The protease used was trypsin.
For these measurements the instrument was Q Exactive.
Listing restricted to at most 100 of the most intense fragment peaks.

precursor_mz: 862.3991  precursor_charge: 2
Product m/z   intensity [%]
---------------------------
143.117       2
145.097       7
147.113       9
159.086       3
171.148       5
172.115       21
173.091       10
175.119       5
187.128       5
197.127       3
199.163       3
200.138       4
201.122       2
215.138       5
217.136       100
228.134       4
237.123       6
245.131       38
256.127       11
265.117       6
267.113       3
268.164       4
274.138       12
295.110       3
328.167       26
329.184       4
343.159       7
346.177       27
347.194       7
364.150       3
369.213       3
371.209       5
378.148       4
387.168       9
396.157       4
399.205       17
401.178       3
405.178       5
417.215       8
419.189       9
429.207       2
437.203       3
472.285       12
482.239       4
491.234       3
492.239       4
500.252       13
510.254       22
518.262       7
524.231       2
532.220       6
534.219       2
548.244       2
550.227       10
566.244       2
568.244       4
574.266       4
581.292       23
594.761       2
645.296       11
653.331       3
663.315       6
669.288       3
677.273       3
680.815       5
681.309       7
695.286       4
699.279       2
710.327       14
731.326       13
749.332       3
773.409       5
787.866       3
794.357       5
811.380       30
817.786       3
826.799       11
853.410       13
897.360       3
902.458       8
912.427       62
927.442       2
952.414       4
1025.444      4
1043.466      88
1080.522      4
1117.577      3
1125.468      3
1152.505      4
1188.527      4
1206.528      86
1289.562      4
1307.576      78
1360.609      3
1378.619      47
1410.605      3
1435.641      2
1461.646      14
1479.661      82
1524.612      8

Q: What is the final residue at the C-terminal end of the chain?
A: Lysine (K).

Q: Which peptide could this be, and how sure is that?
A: MITATYMTTEAYEAK
Certainty: 99%

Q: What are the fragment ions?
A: {"145.097": "int. TA-CO", "147.113": "y1", "173.091": "int. TA", "197.127": "int. IT-H2O", "200.138": "y2-H2O", "201.122": "y2-NH3", "215.138": "int. IT", "217.136": "a2", "237.123": "int. TY-CO", "245.131": "b2", "256.127": "int. TAT-H2O", "265.117": "int. TY", "267.113": "int. YM-CO", "274.138": "int. TAT", "295.110": "int. YM", "328.167": "b3-H2O", "329.184": "y3-H2O", "346.177": "b3", "347.194": "y3", "364.150": "int. EAY", "378.148": "int. TYM-H2O", "396.157": "int. TYM", "399.205": "b4-H2O", "417.215": "b4", "437.203": "int. TATY", "492.239": "y4-H2O", "500.252": "b5-H2O", "510.254": "y4", "518.262": "b5", "581.292": "y5", "594.761": "y10-H2O²⁺", "663.315": "b6-H2O", "710.327": "y6", "731.326": "y13-H2O²⁺", "787.866": "y14-H2O²⁺", "794.357": "b7-H2O", "811.380": "y7", "912.427": "y8", "1043.466": "y9", "1188.527": "y10-H2O", "1206.528": "y10", "1289.562": "y11-H2O", "1307.576": "y11", "1360.609": "y12-H2O", "1378.619": "y12", "1461.646": "y13-H2O", "1479.661": "y13"}

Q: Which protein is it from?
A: Splicing factor, CC1-like protein (At2g16940, F4ILE1), residues 589 to 603; number of other genes with the same peptide: 2.

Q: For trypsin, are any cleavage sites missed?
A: Missed cleavages: none.

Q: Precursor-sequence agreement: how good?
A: Computed m/z 862.3995, giving -0.5 ppm error.

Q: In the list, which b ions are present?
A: b2, b3, b4 and b5.